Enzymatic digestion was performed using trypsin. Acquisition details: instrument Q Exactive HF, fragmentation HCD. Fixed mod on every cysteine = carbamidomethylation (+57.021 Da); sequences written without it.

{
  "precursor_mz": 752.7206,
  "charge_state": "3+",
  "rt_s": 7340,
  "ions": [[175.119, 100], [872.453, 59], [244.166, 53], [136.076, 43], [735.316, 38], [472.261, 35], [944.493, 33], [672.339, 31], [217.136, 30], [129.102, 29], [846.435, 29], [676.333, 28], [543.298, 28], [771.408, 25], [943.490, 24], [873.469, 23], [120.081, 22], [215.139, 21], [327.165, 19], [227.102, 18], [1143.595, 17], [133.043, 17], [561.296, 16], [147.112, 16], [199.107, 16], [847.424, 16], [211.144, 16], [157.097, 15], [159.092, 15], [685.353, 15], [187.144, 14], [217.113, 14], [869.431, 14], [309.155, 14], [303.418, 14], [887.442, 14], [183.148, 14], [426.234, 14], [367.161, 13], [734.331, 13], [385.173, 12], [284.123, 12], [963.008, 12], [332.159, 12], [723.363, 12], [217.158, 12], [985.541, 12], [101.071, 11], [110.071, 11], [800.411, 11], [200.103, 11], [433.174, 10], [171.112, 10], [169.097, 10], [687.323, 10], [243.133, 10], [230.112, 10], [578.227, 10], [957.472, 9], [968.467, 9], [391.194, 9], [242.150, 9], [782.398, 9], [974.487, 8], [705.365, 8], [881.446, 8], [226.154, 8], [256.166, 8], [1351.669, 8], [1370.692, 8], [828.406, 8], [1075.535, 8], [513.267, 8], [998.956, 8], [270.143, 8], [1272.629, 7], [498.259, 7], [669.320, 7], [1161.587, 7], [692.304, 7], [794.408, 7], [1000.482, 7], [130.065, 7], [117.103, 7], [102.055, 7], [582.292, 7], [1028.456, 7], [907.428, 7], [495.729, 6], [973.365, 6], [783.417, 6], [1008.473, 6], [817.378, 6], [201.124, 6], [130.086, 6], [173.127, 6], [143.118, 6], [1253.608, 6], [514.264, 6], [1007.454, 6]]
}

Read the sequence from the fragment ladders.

The precursor at m/z 752.7206, charge 3+, has a neutral mass of 2255.140 Da.

For the y series, read from the C-terminus and start from water plus a proton (19.018):
y1 147.112: +128.094 = K
y2 244.166: +97.054 = P
y4 472.261: +228.095 = a gap that may be D + L/I, or E + V, or M + P, or N + N (this step gives no order)
y5 543.298: +71.037 = A
y6 672.339: +129.041 = E
y7 771.408: +99.069 = V
y8 872.453: +101.045 = T
y9 985.541: +113.088 = L/I
y11 1143.595: +158.054 = a gap that may be A + S, or G + T (this step gives no order)
y12 1272.629: +129.034 = E
From the last y ion up to MH+: 983.52 = an unread stretch

b ions read from the N-terminal end; the starting point is a proton (1.007):
b2 199.107: +198.100 = a gap that may be P + T (this step gives no order)
b3 327.165: +128.058 = Q
b4 426.234: +99.069 = V
b5 513.267: +87.033 = S
b7 687.323: +174.056 = possibly S + S
b8 800.411: +113.088 = L/I
b9 887.442: +87.031 = S

Joining the ladders at b 887.442 and y 1272.629: 97.08 = P

So far the sequence reads [198.100]QVS[174.056]LSPE[158.054]LTVEA[228.095]PK, with masses in place of the unread parts. Mass does not tell L from I, so L stands for either.

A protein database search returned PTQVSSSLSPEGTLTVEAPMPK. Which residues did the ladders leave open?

198.100 Da is PT, whose residues add up to 198.100.
174.056 Da is SS, whose residues add up to 174.064.
158.054 Da is GT, whose residues add up to 158.069.
228.095 Da is PM, whose residues add up to 228.093.
Calculated mass 2255.136 Da; observed 2255.140 Da.

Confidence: 0.99
Labelled peaks: 101.071 -> Q immonium, 102.055 -> E immonium, 129.102 -> y1-H2O, 130.086 -> y1-NH3, 147.112 -> y1, 171.112 -> a2, 199.107 -> b2, 226.154 -> y2-H2O, 244.166 -> y2, 284.123 -> int(PEG), 309.155 -> b3-H2O, 327.165 -> b3, 385.173 -> int(PEGT), 426.234 -> b4, 472.261 -> y4, 513.267 -> b5, 543.298 -> y5, 582.292 -> b6-H2O, 669.320 -> b7-H2O, 672.339 -> y6, 685.353 -> y13 2+, 687.323 -> b7, 771.408 -> y7, 782.398 -> b8-H2O, 800.411 -> b8, 869.431 -> b9-H2O, 872.453 -> y8, 887.442 -> b9, 985.541 -> y9, 1143.595 -> y11, 1253.608 -> b13-H2O, 1272.629 -> y12, 1351.669 -> y13-H2O